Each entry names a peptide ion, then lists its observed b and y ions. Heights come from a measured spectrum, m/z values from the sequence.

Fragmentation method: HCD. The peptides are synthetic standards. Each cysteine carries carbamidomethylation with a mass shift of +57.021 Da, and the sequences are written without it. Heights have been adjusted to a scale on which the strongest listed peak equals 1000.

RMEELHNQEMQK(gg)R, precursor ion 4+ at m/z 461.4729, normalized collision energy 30
175.119   140 <y1>
288.149   30 <b2>
338.682   20 <y4²⁺>
346.831   10 <b8³⁺>
389.845   20 <b9³⁺>
398.692   150 <b6²⁺>
417.191   70 <b3>
417.257   180 <y2>
433.219   160 <y9³⁺>
455.714   260 <b7²⁺>
467.232   40 <y6²⁺>
519.743   720 <b8²⁺>
545.315   310 <y3>
546.234   210 <b4>
584.264   1000 <b9²⁺>
592.783   20 <y8²⁺>
649.784   120 <b10²⁺>
659.318   240 <b5>
676.356   70 <y4>
713.814   40 <b11²⁺>
796.377   100 <b6>
805.398   10 <y5>
910.420   30 <b7>
933.457   30 <y6>

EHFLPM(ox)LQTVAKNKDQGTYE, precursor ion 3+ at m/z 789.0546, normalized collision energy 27
148.060   55 <y1>
267.109   764 <b2>
311.124   200 <y2>
386.178   73 <b6²⁺>
414.177   563 <b3>
442.720   36 <b7²⁺>
506.750   18 <b8²⁺>
527.261   273 <b4>
557.273   73 <b9²⁺>
577.278   36 <y10²⁺>
597.251   73 <y5>
626.812   18 <y11²⁺>
677.336   36 <y12²⁺>
712.278   36 <y6>
741.365   36 <y13²⁺>
771.349   109 <b6>
797.907   36 <y14²⁺>
840.373   36 <y7>
884.433   36 <b7>
884.956   36 <b15²⁺>
919.951   1000 <y16²⁺>
954.416   109 <y8>
976.493   291 <y17²⁺>
1028.020   36 <b18²⁺>
1050.027   473 <y18²⁺>
1082.511   109 <y9>
1153.548   146 <y10>
1252.617   55 <y11>
1353.664   73 <y12>

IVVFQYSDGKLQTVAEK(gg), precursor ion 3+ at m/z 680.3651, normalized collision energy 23
213.160   410 <b2>
261.156   140 <y1>
312.228   130 <b3>
390.198   60 <y2>
459.297   20 <b4>
461.235   150 <y3>
560.304   40 <y4>
587.355   40 <b5>
601.822   10 <y10²⁺>
645.338   60 <y11²⁺>
661.352   60 <y5>
689.872   30 <b12²⁺>
726.870   160 <y12²⁺>
790.899   130 <y13²⁺>
825.448   20 <b15²⁺>
864.434   480 <y14²⁺>
902.494   20 <y7>
913.968   1000 <y15²⁺>
963.502   110 <y16²⁺>
1289.670   20 <y11>
1452.733   20 <y12>

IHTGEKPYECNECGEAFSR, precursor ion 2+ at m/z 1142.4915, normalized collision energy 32
175.119   56 <y1>
251.150   685 <b2>
262.151   56 <y2>
352.198   259 <b3>
409.219   56 <y3>
480.257   185 <y4>
538.262   370 <b5>
666.357   426 <b6>
809.817   74 <y13²⁺>
826.351   148 <y7>
873.864   93 <y14²⁺>
955.394   56 <y8>
966.896   111 <y16²⁺>
1017.420   426 <y17²⁺>
1055.516   56 <b9>
1085.949   204 <y18²⁺>
1229.467   204 <y10>
1358.510   130 <y11>
1521.573   56 <y12>
1618.662   1000 <b13>
1746.721   74 <y14>
1875.764   37 <y15>
1932.785   93 <y16>

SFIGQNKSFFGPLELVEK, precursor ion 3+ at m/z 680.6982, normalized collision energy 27
147.113   130 <y1>
235.108   750 <b2>
276.155   90 <y2>
348.192   130 <b3>
375.224   90 <y3>
414.247   440 <y7²⁺>
442.758   250 <y8²⁺>
488.308   90 <y4>
516.292   140 <y9²⁺>
533.272   80 <b5>
617.350   170 <y5>
730.435   150 <y6>
754.411   250 <y13²⁺>
775.410   170 <b7>
818.441   90 <y14²⁺>
827.487   560 <y7>
846.951   740 <y15²⁺>
862.442   140 <b8>
884.509   1000 <y8>
903.493   750 <y16²⁺>
1009.510   110 <b9>
1031.577   520 <y9>
1156.579   60 <b10>
1178.646   140 <y10>
1213.600   60 <b11>
1265.678   140 <y11>

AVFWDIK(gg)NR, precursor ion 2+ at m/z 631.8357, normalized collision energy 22
171.113   160 <b2>
175.119   40 <y1>
289.162   80 <y2>
318.181   220 <b3>
473.249   110 <y6²⁺>
504.261   50 <b4>
531.300   140 <y3>
546.783   1000 <y7²⁺>
596.317   50 <y8²⁺>
619.287   80 <b5>
644.384   140 <y4>
732.372   60 <b6>
759.411   410 <y5>
945.490   390 <y6>
974.509   30 <b7>
1088.552   30 <b8>
1092.558   270 <y7>

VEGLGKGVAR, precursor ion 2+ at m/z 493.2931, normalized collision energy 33
175.119   290 <y1>
229.118   300 <b2>
246.156   60 <y2>
286.140   470 <b3>
294.185   140 <y6²⁺>
350.727   190 <y7²⁺>
379.238   680 <y8²⁺>
402.246   460 <y4>
443.759   590 <y9²⁺>
530.341   160 <y5>
587.362   840 <y6>
700.446   160 <y7>
740.430   80 <b8>
757.468   1000 <y8>
886.510   220 <y9>

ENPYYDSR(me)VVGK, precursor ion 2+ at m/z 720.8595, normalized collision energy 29
147.113   10 <y1>
204.134   90 <y2>
244.093   100 <b2>
303.203   40 <y3>
504.209   10 <b4>
550.790   10 <y9²⁺>
599.317   1000 <y10²⁺>
656.338   110 <y11²⁺>
659.420   80 <y6>
774.447   100 <y7>
937.510   210 <y8>
1100.573   60 <y9>
1138.516   10 <b9>
1197.626   210 <y10>
1237.585   50 <b10>
1294.606   10 <b11>

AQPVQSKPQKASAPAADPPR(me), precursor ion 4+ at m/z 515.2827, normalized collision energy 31
189.135   80 <y1>
192.124   80 <y3²⁺>
200.103   300 <b2>
286.187   40 <y2>
369.201   220 <y7²⁺>
383.240   1000 <y3>
404.719   20 <y8²⁺>
498.267   60 <y4>
554.969   30 <y16³⁺>
569.304   100 <y5>
587.992   20 <y17³⁺>
620.343   320 <y18³⁺>
640.341   70 <y6>
660.357   70 <y13²⁺>
724.404   20 <y14²⁺>
737.394   240 <y7>
739.410   110 <b7>
767.920   50 <y15²⁺>
808.431   30 <y8>
831.950   90 <y16²⁺>
881.484   30 <y17²⁺>
895.463   60 <y9>
966.500   50 <y10>
1094.595   20 <y11>

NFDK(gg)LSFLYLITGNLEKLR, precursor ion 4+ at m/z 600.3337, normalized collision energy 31
175.119   50 <y1>
262.119   110 <b2>
288.203   30 <y2>
329.716   10 <y5²⁺>
377.146   20 <b3>
386.737   30 <y6²⁺>
415.248   190 <y7²⁺>
416.298   50 <y3>
440.594   30 <y11³⁺>
465.772   720 <y8²⁺>
483.738   30 <b7²⁺>
522.314   1000 <y9²⁺>
540.280   40 <b8²⁺>
545.341   80 <y4>
578.856   720 <y10²⁺>
619.283   20 <b4>
621.811   20 <b9²⁺>
658.425   50 <y5>
660.388   800 <y11²⁺>
674.730   20 <y16³⁺>
713.072   40 <y17³⁺>
716.930   180 <y12²⁺>
732.367   40 <b5>
762.095   10 <y18³⁺>
772.468   40 <y6>
790.464   60 <y13²⁺>
819.400   50 <b6>
829.489   180 <y7>
833.980   80 <y14²⁺>
890.522   60 <y15²⁺>
930.537   300 <y8>
966.468   120 <b7>
1043.621   100 <y9>
1079.552   70 <b8>
1156.705   30 <y10>
1242.615   30 <b9>

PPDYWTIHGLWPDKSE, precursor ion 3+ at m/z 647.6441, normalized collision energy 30
148.060   450 <y1>
235.092   340 <y2>
288.137   60 <y5²⁺>
310.140   90 <b3>
363.187   210 <y3>
473.203   70 <b4>
505.740   350 <b8²⁺>
534.251   950 <b9²⁺>
534.759   750 <y9²⁺>
575.267   1000 <y5>
590.793   530 <b10²⁺>
591.301   370 <y10²⁺>
683.833   270 <b11²⁺>
732.359   50 <b12²⁺>
734.865   60 <y12²⁺>
760.330   130 <b6>
761.346   380 <y6>
789.872   210 <b13²⁺>
816.396   170 <y13²⁺>
853.920   100 <b14²⁺>
873.414   330 <b7>
874.430   270 <y7>
922.436   300 <y15²⁺>
931.452   280 <y8>
1068.511   130 <y9>
1180.579   130 <b10>
1181.595   60 <y10>
1366.658   100 <b11>

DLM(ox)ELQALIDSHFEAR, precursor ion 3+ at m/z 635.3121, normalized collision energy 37
175.119   160 <y1>
229.118   270 <b2>
246.156   490 <y2>
330.167   160 <y5²⁺>
373.683   240 <y6²⁺>
375.199   170 <y3>
376.154   280 <b3>
431.196   180 <y7²⁺>
487.738   210 <y8²⁺>
505.196   110 <b4>
522.267   500 <y4>
544.280   110 <y9²⁺>
618.280   20 <b5>
643.828   40 <y11²⁺>
659.326   250 <y5>
700.370   40 <y12²⁺>
746.358   840 <y6>
764.891   10 <y13²⁺>
817.376   20 <b7>
861.385   1000 <y7>
974.469   670 <y8>
1087.553   410 <y9>
1158.571   410 <b10>
1286.649   100 <y11>
1399.733   30 <y12>